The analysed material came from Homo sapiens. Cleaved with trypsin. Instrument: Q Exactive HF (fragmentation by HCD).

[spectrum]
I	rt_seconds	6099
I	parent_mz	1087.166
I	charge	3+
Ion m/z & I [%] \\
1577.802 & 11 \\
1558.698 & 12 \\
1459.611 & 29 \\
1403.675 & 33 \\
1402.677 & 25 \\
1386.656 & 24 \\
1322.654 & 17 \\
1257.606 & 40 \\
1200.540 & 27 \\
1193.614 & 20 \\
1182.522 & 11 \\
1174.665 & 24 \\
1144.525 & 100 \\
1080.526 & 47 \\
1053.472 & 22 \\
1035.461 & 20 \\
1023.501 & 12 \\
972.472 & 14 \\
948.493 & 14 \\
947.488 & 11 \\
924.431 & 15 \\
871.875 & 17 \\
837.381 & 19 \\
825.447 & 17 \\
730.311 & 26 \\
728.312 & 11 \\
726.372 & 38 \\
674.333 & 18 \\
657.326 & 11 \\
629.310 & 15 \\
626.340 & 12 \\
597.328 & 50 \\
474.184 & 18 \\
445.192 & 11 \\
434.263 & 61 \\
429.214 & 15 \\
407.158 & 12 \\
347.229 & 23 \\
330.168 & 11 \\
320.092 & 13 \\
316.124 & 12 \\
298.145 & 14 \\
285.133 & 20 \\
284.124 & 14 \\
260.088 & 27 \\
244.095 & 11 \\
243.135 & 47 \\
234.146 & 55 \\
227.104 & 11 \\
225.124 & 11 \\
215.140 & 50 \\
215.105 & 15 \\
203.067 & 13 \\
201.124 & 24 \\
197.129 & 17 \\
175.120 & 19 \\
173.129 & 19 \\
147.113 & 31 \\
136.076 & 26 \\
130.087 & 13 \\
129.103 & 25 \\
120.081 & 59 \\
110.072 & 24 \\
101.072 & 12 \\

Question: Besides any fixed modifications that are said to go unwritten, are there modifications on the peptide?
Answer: Yes. On the peptide: oxidation on M21.

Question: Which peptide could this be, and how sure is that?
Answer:
  EIFFHYSEFSGDVDSLELGDM(+15.99)VEYSLSK, 99%

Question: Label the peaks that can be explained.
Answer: 110.072 (imm. H); 120.081 (imm. F); 129.103 (y1-H2O); 130.087 (y1-NH3); 136.076 (imm. Y); 147.113 (y1); 173.129 (SL-CO internal); 201.124 (SL internal); 203.067 (DS internal); 215.105 (DV internal); 215.140 (a2); 225.124 (b2-H2O); 234.146 (y2); 243.135 (b2); 260.088 (SGD internal); 285.133 (FH internal); 320.092 (GDM(+15.99) internal); 330.168 (SLE internal); 347.229 (y3); 407.158 (FSGD internal); 434.263 (y4); 445.192 (DSLE internal); 597.328 (y5); 629.310 (y11²⁺); 674.333 (b5); 726.372 (y6); 730.311 (b12²⁺); 825.447 (y7); 871.875 (b15-H2O²⁺); 924.431 (b7); 972.472 (y8); 1023.501 (y9-CH4SO); 1035.461 (b8-H2O); 1053.472 (b8); 1080.526 (y10-CH4SO); 1144.525 (y10); 1182.522 (b9-H2O); 1193.614 (y11-CH4SO); 1200.540 (b9); 1257.606 (y11); 1322.654 (y12-CH4SO); 1386.656 (y12); 1459.611 (b12); 1558.698 (b13)

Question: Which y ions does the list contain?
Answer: y1, y2, y3, y4, y5, y6, y7, y8, y10, y11 and y12.

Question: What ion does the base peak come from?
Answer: At m/z 1144.525: y10, corresponding to the last 10 residues (GDMVEYSLSK), charge 1+.

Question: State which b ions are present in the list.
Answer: b2, b5, b7, b8, b9, b12 and b13.